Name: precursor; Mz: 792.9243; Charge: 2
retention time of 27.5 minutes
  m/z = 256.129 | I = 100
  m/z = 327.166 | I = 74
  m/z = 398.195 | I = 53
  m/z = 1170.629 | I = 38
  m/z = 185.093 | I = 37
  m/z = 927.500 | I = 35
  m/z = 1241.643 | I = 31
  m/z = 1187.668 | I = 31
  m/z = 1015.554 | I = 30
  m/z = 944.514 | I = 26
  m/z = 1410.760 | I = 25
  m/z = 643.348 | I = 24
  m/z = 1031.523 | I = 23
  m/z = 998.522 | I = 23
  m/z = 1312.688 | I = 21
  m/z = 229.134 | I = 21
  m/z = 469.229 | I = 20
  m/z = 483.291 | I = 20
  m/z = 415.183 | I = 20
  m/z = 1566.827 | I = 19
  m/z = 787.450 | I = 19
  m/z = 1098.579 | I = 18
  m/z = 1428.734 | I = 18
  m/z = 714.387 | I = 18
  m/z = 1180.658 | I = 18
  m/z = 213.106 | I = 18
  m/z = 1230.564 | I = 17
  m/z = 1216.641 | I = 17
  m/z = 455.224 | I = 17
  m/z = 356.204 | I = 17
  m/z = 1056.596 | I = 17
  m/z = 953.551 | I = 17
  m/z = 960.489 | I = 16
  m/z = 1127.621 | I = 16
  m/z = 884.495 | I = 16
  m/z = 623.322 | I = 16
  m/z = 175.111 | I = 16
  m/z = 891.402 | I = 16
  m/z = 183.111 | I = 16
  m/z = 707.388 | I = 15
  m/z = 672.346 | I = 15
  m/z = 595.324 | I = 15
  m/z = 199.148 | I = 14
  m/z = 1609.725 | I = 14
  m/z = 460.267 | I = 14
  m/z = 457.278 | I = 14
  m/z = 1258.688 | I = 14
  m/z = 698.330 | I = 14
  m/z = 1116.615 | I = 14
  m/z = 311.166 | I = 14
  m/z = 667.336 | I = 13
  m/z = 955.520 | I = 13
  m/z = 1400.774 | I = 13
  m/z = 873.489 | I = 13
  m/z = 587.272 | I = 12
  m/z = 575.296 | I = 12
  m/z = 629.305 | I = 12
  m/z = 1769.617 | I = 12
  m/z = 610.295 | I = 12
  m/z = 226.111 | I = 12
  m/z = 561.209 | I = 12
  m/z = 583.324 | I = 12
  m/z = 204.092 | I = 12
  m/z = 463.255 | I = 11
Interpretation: [Acetyl]-AAAAAATAAAAASIRER
Estimated confidence: confident, 99%
Chemical formula: C65H113N23O23 | Calculated mass: 1583.8380 Da | Error: -2.5 ppm | Intensity explained: 45% | Bond coverage: 10 of 16 | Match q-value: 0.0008 | From protein: Sec1 family domain-containing protein 1 (SCFD1, Q8WVM8) | Residues: 2-18 | Measured neutral mass: 1583.834 Da
Marked peaks:
  m/z = 256.129 | I = 100 | id = b3
  m/z = 327.166 | I = 74 | id = b4
  m/z = 398.195 | I = 53 | id = unknown
  m/z = 1170.629 | I = 38 | id = y12-NH3
  m/z = 185.093 | I = 37 | id = b2
  m/z = 927.500 | I = 35 | id = y9-NH3
  m/z = 1241.643 | I = 31 | id = y13-NH3
  m/z = 1187.668 | I = 31 | id = y12
  m/z = 1015.554 | I = 30 | id = y10
  m/z = 944.514 | I = 26 | id = y9
  m/z = 1410.760 | I = 25 | id = b16
  m/z = 643.348 | I = 24 | id = y5-NH3
  m/z = 1031.523 | I = 23 | id = unknown
  m/z = 998.522 | I = 23 | id = y10-NH3
  m/z = 1312.688 | I = 21 | id = y14-NH3
  m/z = 229.134 | I = 21 | id = unknown
  m/z = 469.229 | I = 20 | id = unknown
  m/z = 483.291 | I = 20 | id = unknown
  m/z = 415.183 | I = 20 | id = unknown
  m/z = 1566.827 | I = 19 | id = unknown
  m/z = 787.450 | I = 19 | id = unknown
  m/z = 1098.579 | I = 18 | id = unknown
  m/z = 1428.734 | I = 18 | id = unknown
  m/z = 714.387 | I = 18 | id = y6-NH3
  m/z = 1180.658 | I = 18 | id = unknown
  m/z = 213.106 | I = 18 | id = unknown
  m/z = 1230.564 | I = 17 | id = unknown
  m/z = 1216.641 | I = 17 | id = unknown
  m/z = 455.224 | I = 17 | id = unknown
  m/z = 356.204 | I = 17 | id = unknown
  m/z = 1056.596 | I = 17 | id = unknown
  m/z = 953.551 | I = 17 | id = unknown
  m/z = 960.489 | I = 16 | id = unknown
  m/z = 1127.621 | I = 16 | id = unknown
  m/z = 884.495 | I = 16 | id = unknown
  m/z = 623.322 | I = 16 | id = b8-H2O
  m/z = 175.111 | I = 16 | id = unknown
  m/z = 891.402 | I = 16 | id = unknown
  m/z = 183.111 | I = 16 | id = unknown
  m/z = 707.388 | I = 15 | id = unknown
  m/z = 672.346 | I = 15 | id = unknown
  m/z = 595.324 | I = 15 | id = unknown
  m/z = 199.148 | I = 14 | id = unknown
  m/z = 1609.725 | I = 14 | id = unknown
  m/z = 460.267 | I = 14 | id = y3
  m/z = 457.278 | I = 14 | id = unknown
  m/z = 1258.688 | I = 14 | id = y13
  m/z = 698.330 | I = 14 | id = unknown
  m/z = 1116.615 | I = 14 | id = y11
  m/z = 311.166 | I = 14 | id = unknown
  m/z = 667.336 | I = 13 | id = unknown
  m/z = 955.520 | I = 13 | id = unknown
  m/z = 1400.774 | I = 13 | id = y15
  m/z = 873.489 | I = 13 | id = y8
  m/z = 587.272 | I = 12 | id = unknown
  m/z = 575.296 | I = 12 | id = unknown
  m/z = 629.305 | I = 12 | id = unknown
  m/z = 1769.617 | I = 12 | id = unknown
  m/z = 610.295 | I = 12 | id = unknown
  m/z = 226.111 | I = 12 | id = unknown
  m/z = 561.209 | I = 12 | id = unknown
  m/z = 583.324 | I = 12 | id = unknown
  m/z = 204.092 | I = 12 | id = unknown
  m/z = 463.255 | I = 11 | id = unknown

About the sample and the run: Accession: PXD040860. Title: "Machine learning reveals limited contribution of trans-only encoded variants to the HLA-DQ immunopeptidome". The material is from Homo sapiens. Sample conditions: run type: fraction series; strain: IHW09052; material: HLA-homozygous B lymphoblastoid cells; medium: RPMI with 15% fetal bovine serum and sodium pyruvate; extract: HLA-DQ-bound peptides (SPVL3 antibody affinity eluate); fraction: RP-HPLC fraction 22. The spectra come from peptides that were not subjected to protease digestion. Instrument used: TripleTOF 5600.